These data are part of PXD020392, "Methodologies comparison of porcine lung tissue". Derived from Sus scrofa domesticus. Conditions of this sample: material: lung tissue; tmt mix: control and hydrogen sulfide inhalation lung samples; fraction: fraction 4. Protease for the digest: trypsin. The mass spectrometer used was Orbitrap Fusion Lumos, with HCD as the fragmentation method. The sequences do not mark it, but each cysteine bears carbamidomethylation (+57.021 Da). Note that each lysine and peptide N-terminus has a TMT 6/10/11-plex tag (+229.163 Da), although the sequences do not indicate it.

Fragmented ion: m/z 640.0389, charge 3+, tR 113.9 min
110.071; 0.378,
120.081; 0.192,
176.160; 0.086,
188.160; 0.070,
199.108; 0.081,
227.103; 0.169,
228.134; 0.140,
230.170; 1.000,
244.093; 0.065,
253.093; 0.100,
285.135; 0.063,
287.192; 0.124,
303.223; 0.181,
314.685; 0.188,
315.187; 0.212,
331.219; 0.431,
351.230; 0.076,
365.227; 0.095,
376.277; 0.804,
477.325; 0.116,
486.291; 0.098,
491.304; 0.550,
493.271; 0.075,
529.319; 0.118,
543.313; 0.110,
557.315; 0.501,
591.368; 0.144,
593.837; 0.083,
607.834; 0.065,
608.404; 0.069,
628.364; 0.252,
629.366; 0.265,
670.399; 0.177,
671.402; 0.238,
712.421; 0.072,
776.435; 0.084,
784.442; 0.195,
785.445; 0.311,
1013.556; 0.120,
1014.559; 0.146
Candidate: RLTELENELNTK, probability 0.99
PTMs: only the fixed ones; Formula: C77[13C]8H146N20[15N]2O27; Precursor mass error: +0.6 ppm; Share of listed intensity explained: 30%; Backbone bonds with an ion: 7 of 11; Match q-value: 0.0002; Order not fixed by the main ion series: R1-E4, L5-E6
Annotation: 230.170 [cleaved tag], 365.227 [b4^2], 376.277 [y1], 477.325 [y2], 486.291 [b6^2], 543.313 [b7^2], 591.368 [y3], 607.834 [b8^2], 712.421 [b4-17]
Further peaks fit a co-eluting peptide: TPELNLDQFHDK, 3+, precursor 639.02. Ions: 491.304 [y2], 557.315 [b3], 628.364 [y3], 670.399 [b4], 784.442 [b5]